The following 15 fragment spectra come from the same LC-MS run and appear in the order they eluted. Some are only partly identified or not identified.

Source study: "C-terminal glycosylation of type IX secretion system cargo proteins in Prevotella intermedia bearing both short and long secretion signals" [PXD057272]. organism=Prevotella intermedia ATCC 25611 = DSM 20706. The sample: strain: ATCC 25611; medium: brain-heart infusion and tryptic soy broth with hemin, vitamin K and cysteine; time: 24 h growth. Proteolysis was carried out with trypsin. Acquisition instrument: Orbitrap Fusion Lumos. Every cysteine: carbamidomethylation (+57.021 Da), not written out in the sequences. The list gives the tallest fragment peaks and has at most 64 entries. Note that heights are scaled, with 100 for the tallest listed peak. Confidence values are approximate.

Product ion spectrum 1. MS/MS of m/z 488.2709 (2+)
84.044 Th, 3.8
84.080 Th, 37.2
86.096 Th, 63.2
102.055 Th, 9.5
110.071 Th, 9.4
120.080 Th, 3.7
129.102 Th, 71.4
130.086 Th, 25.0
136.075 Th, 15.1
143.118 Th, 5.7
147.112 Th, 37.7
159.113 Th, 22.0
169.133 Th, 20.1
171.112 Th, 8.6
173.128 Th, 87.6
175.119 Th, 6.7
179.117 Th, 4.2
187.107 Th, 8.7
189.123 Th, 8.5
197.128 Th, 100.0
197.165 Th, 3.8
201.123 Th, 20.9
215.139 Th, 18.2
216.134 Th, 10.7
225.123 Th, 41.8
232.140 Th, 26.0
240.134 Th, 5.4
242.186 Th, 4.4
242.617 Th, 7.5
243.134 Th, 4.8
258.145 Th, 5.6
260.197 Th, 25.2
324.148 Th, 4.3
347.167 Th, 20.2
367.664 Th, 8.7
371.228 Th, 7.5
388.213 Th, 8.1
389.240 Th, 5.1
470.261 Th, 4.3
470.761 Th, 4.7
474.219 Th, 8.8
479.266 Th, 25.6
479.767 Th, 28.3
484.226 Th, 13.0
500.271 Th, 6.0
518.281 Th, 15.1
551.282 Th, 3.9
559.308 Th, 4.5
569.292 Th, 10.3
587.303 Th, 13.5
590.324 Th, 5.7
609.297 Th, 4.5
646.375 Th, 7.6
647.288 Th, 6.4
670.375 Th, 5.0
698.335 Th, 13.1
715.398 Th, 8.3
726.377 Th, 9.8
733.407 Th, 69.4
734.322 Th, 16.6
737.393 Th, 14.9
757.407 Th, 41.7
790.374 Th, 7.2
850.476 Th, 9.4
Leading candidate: unassigned

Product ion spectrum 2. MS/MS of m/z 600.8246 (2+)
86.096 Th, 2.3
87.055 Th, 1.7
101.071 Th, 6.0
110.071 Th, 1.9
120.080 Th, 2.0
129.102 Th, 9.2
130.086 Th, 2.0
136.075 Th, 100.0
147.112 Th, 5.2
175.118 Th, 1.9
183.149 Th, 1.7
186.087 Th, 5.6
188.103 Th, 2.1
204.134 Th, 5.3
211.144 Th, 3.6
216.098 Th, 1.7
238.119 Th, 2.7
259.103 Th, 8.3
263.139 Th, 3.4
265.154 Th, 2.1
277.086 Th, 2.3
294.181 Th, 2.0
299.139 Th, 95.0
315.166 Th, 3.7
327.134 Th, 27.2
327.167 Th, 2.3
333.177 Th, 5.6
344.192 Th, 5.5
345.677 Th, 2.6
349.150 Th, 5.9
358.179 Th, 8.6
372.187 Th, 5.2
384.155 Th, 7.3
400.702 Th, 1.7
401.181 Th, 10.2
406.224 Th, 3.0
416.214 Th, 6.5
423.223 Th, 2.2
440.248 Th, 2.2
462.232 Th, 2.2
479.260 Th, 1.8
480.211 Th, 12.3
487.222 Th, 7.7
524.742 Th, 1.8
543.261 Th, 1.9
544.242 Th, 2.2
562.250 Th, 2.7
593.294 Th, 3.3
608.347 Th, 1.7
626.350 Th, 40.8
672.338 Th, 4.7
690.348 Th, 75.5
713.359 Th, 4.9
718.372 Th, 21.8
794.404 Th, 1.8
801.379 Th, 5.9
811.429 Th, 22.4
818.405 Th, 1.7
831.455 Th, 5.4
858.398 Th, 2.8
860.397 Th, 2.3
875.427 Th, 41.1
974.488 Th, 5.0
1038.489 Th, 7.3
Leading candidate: no reliable match

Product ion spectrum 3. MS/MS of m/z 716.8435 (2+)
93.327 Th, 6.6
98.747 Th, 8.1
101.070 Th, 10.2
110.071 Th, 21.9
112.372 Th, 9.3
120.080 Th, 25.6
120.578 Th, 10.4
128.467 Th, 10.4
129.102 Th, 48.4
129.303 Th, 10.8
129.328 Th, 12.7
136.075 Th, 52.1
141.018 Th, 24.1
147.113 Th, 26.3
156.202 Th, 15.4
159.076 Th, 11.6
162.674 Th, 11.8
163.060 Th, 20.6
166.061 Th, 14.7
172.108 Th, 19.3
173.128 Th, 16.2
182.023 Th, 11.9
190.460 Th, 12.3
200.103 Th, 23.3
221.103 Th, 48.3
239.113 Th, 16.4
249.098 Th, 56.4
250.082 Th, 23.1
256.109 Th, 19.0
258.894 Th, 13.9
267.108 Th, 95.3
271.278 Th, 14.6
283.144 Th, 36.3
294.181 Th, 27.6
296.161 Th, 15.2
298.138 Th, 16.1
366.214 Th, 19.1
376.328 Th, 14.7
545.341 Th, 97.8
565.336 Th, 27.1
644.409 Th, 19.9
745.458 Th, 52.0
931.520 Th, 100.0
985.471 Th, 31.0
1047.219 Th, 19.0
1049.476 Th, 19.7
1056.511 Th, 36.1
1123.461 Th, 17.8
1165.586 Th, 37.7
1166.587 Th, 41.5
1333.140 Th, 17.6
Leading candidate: no peptide assigned

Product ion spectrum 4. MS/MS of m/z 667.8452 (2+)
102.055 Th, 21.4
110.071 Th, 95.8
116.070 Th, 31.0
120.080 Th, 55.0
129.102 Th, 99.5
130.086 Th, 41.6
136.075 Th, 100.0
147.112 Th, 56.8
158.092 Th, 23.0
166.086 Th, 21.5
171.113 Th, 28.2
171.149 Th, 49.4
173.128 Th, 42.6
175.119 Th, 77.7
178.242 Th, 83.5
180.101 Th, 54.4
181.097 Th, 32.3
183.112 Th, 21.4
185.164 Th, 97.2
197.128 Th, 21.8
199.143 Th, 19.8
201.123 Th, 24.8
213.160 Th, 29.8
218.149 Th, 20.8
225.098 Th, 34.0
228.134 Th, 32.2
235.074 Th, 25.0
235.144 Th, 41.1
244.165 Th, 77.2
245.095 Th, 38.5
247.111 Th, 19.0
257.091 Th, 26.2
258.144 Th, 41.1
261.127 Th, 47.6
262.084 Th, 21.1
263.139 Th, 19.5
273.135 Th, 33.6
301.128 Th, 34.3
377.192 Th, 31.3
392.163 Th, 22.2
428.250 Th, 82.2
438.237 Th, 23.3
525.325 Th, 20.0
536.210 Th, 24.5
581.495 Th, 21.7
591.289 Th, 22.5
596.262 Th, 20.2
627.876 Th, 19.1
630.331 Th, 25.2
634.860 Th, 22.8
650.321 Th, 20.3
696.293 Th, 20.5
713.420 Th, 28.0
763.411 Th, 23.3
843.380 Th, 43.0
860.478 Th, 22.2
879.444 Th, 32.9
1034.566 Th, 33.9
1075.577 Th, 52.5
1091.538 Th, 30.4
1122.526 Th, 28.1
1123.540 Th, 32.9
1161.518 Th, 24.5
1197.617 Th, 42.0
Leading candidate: no confident match

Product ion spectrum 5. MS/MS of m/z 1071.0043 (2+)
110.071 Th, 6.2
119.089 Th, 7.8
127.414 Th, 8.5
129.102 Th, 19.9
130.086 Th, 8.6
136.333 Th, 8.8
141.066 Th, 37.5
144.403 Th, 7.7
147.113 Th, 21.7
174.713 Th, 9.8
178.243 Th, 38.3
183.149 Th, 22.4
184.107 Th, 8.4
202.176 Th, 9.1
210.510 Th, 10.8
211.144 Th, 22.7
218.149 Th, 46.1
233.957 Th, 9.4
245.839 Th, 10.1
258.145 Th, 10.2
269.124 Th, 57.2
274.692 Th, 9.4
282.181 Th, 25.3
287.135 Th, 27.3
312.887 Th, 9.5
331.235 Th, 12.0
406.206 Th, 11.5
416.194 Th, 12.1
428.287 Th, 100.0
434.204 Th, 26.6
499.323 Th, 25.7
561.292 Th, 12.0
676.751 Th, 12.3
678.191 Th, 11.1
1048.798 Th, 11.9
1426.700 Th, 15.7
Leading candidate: no reliable match
Some peaks fit a peptide that may have been co-isolated: GTQFVSNASCTTNCLAPIAK/2 at m/z 1070.51, with 147.113 -> y1, 218.149 -> y2, 287.135 -> b3, 331.235 -> y3, 428.287 -> y4, 434.204 -> b4, 499.323 -> y5

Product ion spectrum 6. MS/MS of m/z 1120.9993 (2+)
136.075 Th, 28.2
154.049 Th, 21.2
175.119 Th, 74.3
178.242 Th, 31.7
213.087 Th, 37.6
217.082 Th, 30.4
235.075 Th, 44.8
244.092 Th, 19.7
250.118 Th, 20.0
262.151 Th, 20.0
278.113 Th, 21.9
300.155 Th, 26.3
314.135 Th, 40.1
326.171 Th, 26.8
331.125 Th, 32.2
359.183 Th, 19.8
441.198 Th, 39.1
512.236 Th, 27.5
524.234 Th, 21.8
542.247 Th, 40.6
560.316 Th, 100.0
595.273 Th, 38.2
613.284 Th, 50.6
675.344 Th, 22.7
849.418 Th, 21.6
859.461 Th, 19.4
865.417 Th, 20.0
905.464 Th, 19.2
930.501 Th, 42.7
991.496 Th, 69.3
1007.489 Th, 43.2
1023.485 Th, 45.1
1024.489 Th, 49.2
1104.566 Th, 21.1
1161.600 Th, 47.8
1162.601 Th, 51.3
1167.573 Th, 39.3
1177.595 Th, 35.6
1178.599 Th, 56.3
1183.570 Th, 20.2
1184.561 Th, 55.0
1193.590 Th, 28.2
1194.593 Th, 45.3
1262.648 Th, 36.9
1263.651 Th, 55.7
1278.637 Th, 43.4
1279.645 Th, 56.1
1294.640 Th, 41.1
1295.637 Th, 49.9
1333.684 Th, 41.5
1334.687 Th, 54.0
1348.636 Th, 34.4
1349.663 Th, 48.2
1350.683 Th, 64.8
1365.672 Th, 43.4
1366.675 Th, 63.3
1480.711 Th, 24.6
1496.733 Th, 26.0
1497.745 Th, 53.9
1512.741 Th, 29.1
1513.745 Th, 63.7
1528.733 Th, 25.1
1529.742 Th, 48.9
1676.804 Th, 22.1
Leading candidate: no confident match

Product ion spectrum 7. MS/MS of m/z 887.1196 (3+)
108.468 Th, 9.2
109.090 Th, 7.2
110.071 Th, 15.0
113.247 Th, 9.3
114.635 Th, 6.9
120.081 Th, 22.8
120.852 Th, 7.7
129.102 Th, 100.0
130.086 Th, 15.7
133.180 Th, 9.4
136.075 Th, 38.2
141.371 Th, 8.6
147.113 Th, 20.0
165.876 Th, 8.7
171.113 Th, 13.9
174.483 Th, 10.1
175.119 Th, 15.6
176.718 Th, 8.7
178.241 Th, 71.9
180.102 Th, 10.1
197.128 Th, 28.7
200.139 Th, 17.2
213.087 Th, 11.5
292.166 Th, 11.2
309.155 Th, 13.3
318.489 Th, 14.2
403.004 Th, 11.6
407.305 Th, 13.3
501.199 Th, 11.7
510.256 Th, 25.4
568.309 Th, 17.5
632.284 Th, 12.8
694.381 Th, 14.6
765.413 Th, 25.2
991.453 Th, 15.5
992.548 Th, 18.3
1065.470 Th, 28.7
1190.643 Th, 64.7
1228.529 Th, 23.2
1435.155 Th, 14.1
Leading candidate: not identified

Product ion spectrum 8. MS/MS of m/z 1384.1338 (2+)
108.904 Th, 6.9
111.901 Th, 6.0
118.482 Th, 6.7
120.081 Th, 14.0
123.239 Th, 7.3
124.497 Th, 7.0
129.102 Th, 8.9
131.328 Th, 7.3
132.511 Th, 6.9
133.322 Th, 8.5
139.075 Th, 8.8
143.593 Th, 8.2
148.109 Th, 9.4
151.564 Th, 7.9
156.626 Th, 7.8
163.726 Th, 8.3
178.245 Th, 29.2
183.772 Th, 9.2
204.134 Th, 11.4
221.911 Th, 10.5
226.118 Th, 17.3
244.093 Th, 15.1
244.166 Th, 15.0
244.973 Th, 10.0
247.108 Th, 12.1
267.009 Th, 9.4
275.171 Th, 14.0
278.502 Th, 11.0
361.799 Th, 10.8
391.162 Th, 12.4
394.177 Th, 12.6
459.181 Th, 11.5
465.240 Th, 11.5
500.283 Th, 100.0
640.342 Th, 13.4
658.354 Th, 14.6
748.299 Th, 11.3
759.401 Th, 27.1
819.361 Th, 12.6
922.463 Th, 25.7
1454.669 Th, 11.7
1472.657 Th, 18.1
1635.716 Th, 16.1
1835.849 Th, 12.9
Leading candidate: none found

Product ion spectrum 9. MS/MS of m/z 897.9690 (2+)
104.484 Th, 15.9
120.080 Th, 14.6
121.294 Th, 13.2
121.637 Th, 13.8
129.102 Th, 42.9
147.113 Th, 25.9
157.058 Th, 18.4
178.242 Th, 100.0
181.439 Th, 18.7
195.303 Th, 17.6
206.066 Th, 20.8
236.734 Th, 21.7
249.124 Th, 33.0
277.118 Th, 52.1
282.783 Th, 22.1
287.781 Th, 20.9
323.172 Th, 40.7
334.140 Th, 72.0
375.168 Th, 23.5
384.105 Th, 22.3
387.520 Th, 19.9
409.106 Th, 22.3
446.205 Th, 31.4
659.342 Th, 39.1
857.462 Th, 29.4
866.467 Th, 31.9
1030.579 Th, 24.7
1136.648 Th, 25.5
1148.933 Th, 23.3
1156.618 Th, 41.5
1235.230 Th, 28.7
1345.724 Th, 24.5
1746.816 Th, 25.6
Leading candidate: none found

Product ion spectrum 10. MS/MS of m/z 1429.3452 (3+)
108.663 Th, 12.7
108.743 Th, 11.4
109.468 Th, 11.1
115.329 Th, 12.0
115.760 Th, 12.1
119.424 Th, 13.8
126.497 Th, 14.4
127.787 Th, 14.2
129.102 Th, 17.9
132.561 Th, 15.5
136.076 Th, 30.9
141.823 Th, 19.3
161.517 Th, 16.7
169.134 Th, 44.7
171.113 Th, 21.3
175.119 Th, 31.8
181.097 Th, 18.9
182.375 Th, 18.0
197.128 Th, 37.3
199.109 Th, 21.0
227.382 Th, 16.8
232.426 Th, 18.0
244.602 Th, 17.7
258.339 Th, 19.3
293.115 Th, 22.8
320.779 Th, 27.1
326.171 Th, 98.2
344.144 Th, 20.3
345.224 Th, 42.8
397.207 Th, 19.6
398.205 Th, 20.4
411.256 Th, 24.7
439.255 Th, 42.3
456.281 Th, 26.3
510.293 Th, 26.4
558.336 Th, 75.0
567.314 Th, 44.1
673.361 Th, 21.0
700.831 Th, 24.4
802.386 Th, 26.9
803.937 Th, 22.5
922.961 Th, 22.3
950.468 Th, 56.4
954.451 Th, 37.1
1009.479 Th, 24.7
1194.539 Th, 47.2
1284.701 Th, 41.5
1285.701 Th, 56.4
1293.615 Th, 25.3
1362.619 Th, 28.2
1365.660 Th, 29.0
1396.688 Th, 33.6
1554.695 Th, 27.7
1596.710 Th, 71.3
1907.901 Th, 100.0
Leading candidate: unassigned

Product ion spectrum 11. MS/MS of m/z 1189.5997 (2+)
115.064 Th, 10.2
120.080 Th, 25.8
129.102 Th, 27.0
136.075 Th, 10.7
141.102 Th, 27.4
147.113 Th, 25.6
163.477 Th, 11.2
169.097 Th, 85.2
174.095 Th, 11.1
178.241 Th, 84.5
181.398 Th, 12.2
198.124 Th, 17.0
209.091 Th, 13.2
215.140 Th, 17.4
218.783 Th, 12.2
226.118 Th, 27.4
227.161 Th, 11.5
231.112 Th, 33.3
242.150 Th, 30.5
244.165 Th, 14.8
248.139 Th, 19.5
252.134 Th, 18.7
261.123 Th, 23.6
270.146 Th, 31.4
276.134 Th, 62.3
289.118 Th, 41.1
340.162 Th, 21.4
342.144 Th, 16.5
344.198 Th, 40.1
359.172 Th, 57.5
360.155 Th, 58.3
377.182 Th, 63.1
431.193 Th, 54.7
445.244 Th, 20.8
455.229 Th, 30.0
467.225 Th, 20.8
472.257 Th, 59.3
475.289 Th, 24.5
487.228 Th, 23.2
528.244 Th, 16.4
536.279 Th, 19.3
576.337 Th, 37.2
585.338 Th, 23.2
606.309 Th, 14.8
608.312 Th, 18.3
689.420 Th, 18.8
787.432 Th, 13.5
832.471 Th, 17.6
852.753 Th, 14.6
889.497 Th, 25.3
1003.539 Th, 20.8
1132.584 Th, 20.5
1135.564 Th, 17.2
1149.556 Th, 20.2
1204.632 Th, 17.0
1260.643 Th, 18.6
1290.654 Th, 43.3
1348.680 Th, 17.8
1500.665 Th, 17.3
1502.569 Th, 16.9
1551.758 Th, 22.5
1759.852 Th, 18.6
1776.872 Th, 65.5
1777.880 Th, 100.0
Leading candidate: none found

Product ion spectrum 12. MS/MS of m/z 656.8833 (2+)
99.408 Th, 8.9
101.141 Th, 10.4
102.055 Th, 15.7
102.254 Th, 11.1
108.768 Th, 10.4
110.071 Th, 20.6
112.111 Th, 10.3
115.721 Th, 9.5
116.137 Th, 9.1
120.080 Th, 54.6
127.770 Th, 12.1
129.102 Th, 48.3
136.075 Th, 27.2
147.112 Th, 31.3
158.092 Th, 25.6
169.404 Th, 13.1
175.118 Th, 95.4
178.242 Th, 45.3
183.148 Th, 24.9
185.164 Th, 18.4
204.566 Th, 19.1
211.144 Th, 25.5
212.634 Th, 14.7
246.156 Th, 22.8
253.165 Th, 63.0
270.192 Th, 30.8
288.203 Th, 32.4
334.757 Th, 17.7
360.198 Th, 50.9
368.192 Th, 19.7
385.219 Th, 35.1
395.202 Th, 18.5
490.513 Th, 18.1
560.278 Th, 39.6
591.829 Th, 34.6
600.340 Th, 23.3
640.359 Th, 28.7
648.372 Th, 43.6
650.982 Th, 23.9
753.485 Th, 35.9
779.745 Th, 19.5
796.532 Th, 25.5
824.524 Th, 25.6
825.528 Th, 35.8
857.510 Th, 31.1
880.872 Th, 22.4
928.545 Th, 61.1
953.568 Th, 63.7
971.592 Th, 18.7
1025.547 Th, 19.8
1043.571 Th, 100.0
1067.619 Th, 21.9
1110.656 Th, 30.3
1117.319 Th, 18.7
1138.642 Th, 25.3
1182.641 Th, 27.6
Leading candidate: no peptide assigned

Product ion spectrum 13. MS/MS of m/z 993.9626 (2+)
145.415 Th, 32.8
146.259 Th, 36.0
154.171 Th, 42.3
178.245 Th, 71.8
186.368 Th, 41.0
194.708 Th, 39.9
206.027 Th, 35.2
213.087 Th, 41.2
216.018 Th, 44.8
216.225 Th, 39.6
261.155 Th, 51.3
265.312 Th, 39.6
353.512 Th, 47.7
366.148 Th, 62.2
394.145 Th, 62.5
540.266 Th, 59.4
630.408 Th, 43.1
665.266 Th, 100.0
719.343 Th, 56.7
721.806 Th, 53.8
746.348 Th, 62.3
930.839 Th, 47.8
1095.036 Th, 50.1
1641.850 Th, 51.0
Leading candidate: not identified

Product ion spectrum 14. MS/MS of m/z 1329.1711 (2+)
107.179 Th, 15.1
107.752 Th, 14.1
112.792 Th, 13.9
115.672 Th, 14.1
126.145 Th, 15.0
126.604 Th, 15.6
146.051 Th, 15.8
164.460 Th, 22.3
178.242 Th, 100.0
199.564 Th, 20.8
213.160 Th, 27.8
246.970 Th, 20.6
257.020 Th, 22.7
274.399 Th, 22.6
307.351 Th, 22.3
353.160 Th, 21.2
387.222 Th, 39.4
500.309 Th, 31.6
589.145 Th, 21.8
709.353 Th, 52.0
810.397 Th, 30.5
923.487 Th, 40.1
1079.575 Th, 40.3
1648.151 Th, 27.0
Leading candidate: unidentified

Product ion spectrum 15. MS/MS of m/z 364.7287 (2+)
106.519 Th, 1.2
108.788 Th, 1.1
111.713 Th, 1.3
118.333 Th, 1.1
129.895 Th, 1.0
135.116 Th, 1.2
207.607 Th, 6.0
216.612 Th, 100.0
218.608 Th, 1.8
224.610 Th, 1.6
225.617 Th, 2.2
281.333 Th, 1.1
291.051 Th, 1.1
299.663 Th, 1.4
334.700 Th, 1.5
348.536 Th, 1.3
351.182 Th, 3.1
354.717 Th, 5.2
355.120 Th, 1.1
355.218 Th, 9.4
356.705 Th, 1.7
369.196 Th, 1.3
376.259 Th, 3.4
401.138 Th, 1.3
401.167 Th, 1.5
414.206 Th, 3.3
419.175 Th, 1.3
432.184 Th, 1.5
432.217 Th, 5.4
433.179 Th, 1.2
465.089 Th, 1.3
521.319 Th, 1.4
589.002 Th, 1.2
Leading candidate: unassigned